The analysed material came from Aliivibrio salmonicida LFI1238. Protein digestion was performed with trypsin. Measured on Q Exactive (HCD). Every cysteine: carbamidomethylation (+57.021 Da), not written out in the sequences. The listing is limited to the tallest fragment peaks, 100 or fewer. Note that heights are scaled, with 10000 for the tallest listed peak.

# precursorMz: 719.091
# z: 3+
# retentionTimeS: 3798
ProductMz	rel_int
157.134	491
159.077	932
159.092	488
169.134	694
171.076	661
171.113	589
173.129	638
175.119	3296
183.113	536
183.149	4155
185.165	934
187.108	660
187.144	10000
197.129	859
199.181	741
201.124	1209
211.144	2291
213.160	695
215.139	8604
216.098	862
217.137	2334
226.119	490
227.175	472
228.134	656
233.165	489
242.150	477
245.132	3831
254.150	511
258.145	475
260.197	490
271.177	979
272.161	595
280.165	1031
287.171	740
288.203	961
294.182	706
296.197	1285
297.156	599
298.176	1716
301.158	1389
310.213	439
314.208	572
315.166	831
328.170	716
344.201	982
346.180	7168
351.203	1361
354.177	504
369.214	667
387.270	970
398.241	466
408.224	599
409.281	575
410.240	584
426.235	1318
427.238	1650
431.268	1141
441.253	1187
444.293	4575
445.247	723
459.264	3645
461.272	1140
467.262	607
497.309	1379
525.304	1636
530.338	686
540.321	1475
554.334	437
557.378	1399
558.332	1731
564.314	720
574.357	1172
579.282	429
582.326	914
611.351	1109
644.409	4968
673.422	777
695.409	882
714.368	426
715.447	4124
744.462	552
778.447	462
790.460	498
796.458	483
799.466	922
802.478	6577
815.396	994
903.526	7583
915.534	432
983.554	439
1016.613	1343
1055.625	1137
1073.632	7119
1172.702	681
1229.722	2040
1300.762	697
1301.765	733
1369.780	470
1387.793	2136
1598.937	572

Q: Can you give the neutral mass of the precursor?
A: The value is 2154.251 Da, the product of (m/z − 1.00728) and 3.

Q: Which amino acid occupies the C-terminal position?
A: Arginine, written R.

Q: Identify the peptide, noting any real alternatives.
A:
#1 TIMLVPISAGVGLTSASLGVLR (confidence 99%)

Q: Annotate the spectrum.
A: 159.077: internal SA, 171.113: internal GL, 173.129: internal IS-CO, 175.119: y1, 183.113: internal IS-H2O, 183.149: internal PI-CO, 185.165: internal LV-CO, 187.144: a2, 197.129: b2-H2O, 201.124: internal IS, 211.144: internal PI, 213.160: internal LV, 215.139: b2, 216.098: internal SAG, 217.137: internal IM-CO, 228.134: internal AGV, 245.132: internal IM, 254.150: internal ISA-H2O, 258.145: internal SLG, 271.177: y2-NH3, 272.161: internal ISA, 280.165: internal PIS-H2O, 288.203: y2, 298.176: internal PIS, 310.213: internal LVP, 315.166: internal SAGV, 328.170: b3-H2O, 344.201: internal MLV, 346.180: b3, 369.214: internal PISA, 387.270: y3, 426.235: internal PISAG, 431.268: a4, 441.253: b4-H2O, 444.293: y4, 459.264: b4, 525.304: internal PISAGV, 530.338: a5, 540.321: b5-H2O, 557.378: y5, 558.332: b5, 644.409: y6, 715.447: y7, 790.460: y17-H2O++, 799.466: y17++, 802.478: y8, 903.526: y9, 983.554: b10, 1016.613: y10, 1055.625: y11-H2O, 1073.632: y11, 1172.702: y12, 1229.722: y13, 1300.762: y14, 1301.765: y14 isotope, 1369.780: y15-H2O, 1387.793: y15

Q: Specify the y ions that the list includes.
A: y1, y2, y3, y4, y5, y6, y7, y8, y9, y10, y11, y12, y13, y14, y15 and y17.

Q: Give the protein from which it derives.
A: Phosphate acetyltransferase (pta, B6EI60), residues 4 to 25.